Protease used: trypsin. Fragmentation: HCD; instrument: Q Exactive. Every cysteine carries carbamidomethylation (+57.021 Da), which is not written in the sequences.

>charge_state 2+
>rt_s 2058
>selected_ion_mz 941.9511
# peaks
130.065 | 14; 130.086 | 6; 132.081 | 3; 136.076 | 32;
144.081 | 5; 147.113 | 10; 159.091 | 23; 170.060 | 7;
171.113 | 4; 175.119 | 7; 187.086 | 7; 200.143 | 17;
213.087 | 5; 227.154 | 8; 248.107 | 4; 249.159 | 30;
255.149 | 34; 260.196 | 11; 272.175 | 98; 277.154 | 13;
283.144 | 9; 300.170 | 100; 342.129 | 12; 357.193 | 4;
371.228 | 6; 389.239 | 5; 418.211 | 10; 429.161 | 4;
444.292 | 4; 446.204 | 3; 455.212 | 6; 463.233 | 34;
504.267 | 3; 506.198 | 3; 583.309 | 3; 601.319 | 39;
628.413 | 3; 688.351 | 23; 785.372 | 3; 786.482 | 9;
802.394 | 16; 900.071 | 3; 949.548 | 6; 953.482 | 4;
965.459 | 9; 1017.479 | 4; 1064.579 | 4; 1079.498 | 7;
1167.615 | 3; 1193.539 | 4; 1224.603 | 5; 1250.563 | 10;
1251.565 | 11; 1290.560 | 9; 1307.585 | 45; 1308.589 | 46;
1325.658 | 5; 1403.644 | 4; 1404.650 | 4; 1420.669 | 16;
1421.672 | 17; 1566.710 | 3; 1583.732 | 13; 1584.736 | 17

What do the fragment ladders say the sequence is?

The precursor m/z of 941.9511 at charge 2+ translates to a neutral mass of 1881.888 Da.

y series (read from the C-terminus; start 19.018, water plus a proton):
y1 147.113: +128.095 = K
y2 260.196: +113.083 = L/I
y3 389.239: +129.043 = E
y4 504.267: +115.028 = D
y5 601.319: +97.052 = P
y6 688.351: +87.032 = S
y7 802.394: +114.043 = N
y8 965.459: +163.065 = Y
y9 1079.498: +114.039 = N
y10 1193.539: +114.041 = N
y11 1250.563: +57.024 = G
y12 1307.585: +57.022 = G
y13 1420.669: +113.084 = L/I
y14 1583.732: +163.063 = Y
The last y ion falls 299.16 short of MH+, which corresponds to a gap that could be L/I + W

b ions, from the N-terminus, starting at a proton (1.007):
b2 300.170: +299.163 = a gap that could be L/I + W
b3 463.233: +163.063 = Y

The steps fix {299.163}YLGGNNYNSPDELK, where a mass stands for residues that they leave open. Any L could be I.

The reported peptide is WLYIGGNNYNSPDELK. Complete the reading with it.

The gap of 299.163 is WL, calculated 299.163.
Whole peptide: calculated 1881.890 Da, measured 1881.888.

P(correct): 0.99
Labelled peaks:
y(1)-NH3+ 130.086
imm. Y 136.076
y(1)+ 147.113
imm. W 159.091
int(IG) 171.113
int(PD) 213.087
int(LY-CO) 249.159
y(2)+ 260.196
a(2)+ 272.175
int(LY) 277.154
b(2)+ 300.170
int(PDE) 342.129
y(3)-H2O+ 371.228
y(3)+ 389.239
int(SPDE) 429.161
int(PDEL) 455.212
b(3)+ 463.233
y(4)+ 504.267
int(NNYN) 506.198
y(5)-H2O+ 583.309
y(5)+ 601.319
y(6)+ 688.351
y(7)-NH3+ 785.372
y(7)+ 802.394
y(8)+ 965.459
y(9)+ 1079.498
y(10)+ 1193.539
y(11)+ 1250.563
y(11)+ M+1 1251.565
y(12)-NH3+ 1290.560
y(12)+ 1307.585
y(12)+ M+1 1308.589
y(13)-NH3+ 1403.644
y(13)-NH3+ M+1 1404.650
y(13)+ 1420.669
y(13)+ M+1 1421.672
y(14)-NH3+ 1566.710
y(14)+ 1583.732
y(14)+ M+1 1584.736